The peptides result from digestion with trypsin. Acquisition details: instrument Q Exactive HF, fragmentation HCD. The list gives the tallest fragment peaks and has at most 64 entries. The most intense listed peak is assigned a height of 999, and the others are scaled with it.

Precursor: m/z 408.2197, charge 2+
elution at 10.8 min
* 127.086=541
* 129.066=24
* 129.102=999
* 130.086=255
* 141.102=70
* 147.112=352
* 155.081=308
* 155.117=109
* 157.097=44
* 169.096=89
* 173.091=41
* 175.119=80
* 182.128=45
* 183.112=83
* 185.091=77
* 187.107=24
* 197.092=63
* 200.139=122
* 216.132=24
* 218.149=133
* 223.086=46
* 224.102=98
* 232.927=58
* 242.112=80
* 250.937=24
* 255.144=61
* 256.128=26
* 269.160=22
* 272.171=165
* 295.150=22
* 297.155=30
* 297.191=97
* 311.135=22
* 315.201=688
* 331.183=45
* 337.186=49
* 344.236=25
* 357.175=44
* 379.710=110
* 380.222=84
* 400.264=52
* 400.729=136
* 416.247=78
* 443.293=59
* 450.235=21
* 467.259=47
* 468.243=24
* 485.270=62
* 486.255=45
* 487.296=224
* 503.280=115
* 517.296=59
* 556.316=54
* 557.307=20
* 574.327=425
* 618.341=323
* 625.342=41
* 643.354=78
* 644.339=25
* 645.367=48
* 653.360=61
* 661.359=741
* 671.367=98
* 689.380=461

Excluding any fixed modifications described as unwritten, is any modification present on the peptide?
None to report.

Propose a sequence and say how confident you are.
GPSSSKPR
Probability correct: 99%

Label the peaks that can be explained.
- y1, 175.119
- y2, 272.171
- y3, 400.264
- y4, 487.296
- y5, 574.327
- y6, 661.359
- y6 2+, 331.183
- y7 2+, 379.710
- b2, 155.081
- b3, 242.112
- y2-NH3, 255.144
- y5-H2O, 556.316
- y5-NH3, 557.307
- y6-H2O, 643.354
- y6-NH3, 644.339
- b3-H2O, 224.102
- b4-H2O, 311.135
- a2, 127.086

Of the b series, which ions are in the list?
b2 and b3.